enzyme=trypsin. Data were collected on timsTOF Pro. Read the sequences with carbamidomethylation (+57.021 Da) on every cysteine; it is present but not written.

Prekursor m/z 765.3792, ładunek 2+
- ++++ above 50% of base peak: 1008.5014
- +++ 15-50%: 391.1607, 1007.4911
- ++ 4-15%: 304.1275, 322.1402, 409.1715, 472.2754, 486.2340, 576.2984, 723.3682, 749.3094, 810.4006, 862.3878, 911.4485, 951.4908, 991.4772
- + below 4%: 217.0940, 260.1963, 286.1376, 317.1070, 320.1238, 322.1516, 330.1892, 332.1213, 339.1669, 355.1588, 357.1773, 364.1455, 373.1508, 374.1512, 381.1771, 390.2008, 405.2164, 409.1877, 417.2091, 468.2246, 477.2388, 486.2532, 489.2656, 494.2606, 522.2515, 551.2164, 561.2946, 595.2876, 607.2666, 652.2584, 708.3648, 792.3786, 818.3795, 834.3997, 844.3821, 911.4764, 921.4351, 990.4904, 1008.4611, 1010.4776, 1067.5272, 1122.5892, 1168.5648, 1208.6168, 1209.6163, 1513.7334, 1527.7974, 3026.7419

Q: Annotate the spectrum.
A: 260.1963 -> y2, 286.1376 -> internal PTS, 304.1275 -> b3-H2O, 317.1070 -> internal SND, 322.1402 -> b3, 381.1771 -> a4, 391.1607 -> b4-H2O, 409.1715 -> b4, 489.2656 -> y4, 494.2606 -> a5, 522.2515 -> b5, 561.2946 -> y10^2, 576.2984 -> y5, 723.3682 -> y6, 810.4006 -> y7, 911.4485 -> y8, 990.4904 -> y9-H2O, 991.4772 -> y9-NH3, 1008.5014 -> y9, 1208.6168 -> y11

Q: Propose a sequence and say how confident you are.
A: SSFSIPTSFSNDLK
Probability correct: 0.99

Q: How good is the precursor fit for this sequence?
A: m/z calculated: 765.3777. Resulting error: +1.9 ppm.

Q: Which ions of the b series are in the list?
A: b3, b4 and b5.